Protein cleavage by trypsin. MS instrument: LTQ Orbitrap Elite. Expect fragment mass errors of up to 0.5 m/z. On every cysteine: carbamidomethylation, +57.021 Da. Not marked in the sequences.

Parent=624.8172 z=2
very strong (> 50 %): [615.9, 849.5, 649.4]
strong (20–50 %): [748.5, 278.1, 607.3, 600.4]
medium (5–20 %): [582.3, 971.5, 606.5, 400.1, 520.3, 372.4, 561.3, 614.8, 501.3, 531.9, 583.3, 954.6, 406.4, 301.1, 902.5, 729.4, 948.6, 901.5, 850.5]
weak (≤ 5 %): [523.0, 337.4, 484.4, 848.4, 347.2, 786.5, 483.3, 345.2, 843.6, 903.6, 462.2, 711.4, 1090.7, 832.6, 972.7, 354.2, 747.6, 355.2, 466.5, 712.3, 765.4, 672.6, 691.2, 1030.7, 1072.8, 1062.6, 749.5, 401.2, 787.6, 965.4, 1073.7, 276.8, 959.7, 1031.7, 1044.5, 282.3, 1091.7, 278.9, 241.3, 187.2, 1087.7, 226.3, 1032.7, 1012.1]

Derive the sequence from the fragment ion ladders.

The precursor's neutral mass is 1247.620 Da, given m/z 624.8172 and charge 2+.

The y ions, taken from the C-terminus, build up from water plus a proton (19.018):
y2 278.1: +259.1 = a gap that fits C(+57.02) + V, or K/Q + M (order open)
y3 406.4: +128.3 = K/Q
y4 520.3: +113.9 = N
y5 649.4: +129.1 = E
y6 748.5: +99.1 = V
y7 849.5: +101.0 = T
y8 948.6: +99.1 = V
y9 1062.6: +114.0 = N
Step from the last y ion to MH+: 186.0 = a gap that fits W, or A + D, or E + G, or S + V (order open)

Reading the b ions from the N-terminus, with a proton (1.007) as the start:
b? 301.1: +300.1 = a gap that fits H + Y, or N + W (order open)
b? 400.1: +99.0 = V
b? 501.3: +101.2 = T
b? 600.4: +99.1 = V
b? 729.4: +129.0 = E
b? 843.6: +114.2 = N
b? 971.5: +127.9 = K/Q
Going from the last b ion to the whole peptide (MH+ minus water): 259.1 = a gap that fits C(+57.02) + V, or K/Q + M (order open)

These steps get as far as {186.0}NVTVEN(K/Q){259.1}, leaving the gaps open.

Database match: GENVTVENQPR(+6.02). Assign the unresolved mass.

GE accounts for the 186.0 gap (calc. 186.064).
PR(+6.02) accounts for the 259.1 gap (calc. 259.174).
Its calculated mass is 1247.620 Da, and the precursor gives 1247.620.

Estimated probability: 0.99
Matched peaks: 278.1 is y2 | 301.1 is b3 | 372.4 is a4 | 400.1 is b4 | 401.2 is b4+i | 406.4 is y3 | 483.3 is b5-H2O | 484.4 is b5-NH3 | 501.3 is b5 | 520.3 is y4 | 531.9 is y9^2 | 582.3 is b6-H2O | 600.4 is b6 | 615.9 is prec-H2O^2 | 649.4 is y5 | 711.4 is b7-H2O | 729.4 is b7 | 748.5 is y6 | 749.5 is y6+i | 832.6 is y7-NH3 | 843.6 is b8 | 849.5 is y7 | 850.5 is y7+i | 948.6 is y8 | 971.5 is b9 | 972.7 is b9+i | 1062.6 is y9